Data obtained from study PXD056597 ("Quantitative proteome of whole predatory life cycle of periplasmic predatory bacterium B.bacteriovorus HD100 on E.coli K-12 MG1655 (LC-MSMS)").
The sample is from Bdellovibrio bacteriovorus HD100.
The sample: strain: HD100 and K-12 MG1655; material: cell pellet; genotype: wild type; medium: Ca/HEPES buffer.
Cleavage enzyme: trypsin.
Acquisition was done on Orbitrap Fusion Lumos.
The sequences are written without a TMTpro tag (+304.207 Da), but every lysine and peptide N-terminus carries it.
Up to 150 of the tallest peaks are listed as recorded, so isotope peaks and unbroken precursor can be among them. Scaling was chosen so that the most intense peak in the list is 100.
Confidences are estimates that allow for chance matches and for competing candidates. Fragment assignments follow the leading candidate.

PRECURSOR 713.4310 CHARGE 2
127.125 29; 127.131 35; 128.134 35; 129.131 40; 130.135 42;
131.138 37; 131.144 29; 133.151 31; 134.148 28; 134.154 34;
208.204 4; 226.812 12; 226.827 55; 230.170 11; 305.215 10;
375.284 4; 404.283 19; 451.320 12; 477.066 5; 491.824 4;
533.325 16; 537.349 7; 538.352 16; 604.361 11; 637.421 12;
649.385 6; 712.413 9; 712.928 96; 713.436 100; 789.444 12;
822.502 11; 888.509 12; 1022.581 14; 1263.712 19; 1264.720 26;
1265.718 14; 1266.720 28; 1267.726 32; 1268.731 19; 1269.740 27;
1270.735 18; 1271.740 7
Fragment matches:
127.125  reporter ion
127.131  reporter ion
128.134  reporter ion
129.131  reporter ion
130.135  reporter ion
131.138  reporter ion
131.144  reporter ion
133.151  reporter ion
134.148  reporter ion
134.154  reporter ion
305.215  tag ion
404.283  b1
451.320  y1
533.325  b2
538.352  y2
604.361  b3
637.421  y3
713.436  parent^2
789.444  b5
822.502  y5
888.509  b6
1022.581  y7
Possible peptides:
1) VEAGQVSK: near certain, 99%
Elemental formula: C50[13C]14H110N12[15N]4O19
Calculated mass: 1424.8484 Da
Intensity explained: 59%
Cleavages seen: 6 of 7
Taxon: Bdellovibrio bacteriovorus
Precursor neutral mass: 1424.847 Da